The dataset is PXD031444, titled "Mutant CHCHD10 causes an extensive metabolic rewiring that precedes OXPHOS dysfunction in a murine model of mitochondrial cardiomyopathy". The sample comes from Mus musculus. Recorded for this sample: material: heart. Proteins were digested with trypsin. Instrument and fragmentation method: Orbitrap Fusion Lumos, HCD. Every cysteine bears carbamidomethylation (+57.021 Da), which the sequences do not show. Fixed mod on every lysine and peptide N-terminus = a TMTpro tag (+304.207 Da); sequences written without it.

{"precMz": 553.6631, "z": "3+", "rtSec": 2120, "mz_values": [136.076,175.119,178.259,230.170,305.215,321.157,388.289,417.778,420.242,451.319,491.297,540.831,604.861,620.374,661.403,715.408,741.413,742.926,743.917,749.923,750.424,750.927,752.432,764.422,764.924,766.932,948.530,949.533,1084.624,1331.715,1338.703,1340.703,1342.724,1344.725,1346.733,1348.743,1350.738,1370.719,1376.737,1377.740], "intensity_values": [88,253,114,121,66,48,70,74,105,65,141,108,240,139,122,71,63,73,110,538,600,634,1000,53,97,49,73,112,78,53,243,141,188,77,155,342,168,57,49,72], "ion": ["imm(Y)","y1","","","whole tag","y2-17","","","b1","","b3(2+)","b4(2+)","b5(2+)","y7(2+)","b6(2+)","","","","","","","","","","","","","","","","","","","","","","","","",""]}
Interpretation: DEKVQLYR
P(correct): 0.99
Close rivals: -
PTMs: only the fixed ones | Share of listed intensity explained: 19% | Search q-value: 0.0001